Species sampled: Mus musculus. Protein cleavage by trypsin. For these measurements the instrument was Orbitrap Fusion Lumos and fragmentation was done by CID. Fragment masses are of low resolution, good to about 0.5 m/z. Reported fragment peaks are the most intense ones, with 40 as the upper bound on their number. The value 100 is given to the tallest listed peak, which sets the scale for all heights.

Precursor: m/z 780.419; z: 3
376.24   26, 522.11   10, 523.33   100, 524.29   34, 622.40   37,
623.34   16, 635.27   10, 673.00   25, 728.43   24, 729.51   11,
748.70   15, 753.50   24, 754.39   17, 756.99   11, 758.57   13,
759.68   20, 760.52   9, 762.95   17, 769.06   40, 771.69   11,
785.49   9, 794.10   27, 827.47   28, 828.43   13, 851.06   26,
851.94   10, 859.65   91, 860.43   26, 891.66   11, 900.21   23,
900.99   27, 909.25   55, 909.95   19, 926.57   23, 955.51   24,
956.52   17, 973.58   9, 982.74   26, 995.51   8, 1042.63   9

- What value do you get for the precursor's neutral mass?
  It comes to 2338.235 Da, via (m/z − 1.00728) × 3.

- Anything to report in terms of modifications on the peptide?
  Yes. To be listed: a TMT 6/10/11-plex tag on the N-terminus and a TMT 6/10/11-plex tag on K17.

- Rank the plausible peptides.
  (tmt)-VNGEVVQSSNTNQMVFK(tmt) (confidence 99%)

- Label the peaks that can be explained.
  y1 376.24
y2 523.33
y3 622.40
y4 753.50
y6 995.51
y11++ 756.99
b5 728.43
b6 827.47
b7 955.51
b8 1042.63
b8++ 522.11
b11++ 673.00
b13++ 794.10
b14++ 859.65
b15++ 909.25
b16++ 982.74
b16-H2O++ 973.58
y2 isotope 524.29
y3 isotope 623.34
b5 isotope 729.51
b6 isotope 828.43
b7 isotope 956.52

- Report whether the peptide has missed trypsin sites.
  No site was missed.

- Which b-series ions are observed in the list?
  b5, b6, b7, b8, b11, b13, b14, b15 and b16.

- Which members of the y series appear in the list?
  y1, y2, y3, y4, y6 and y11.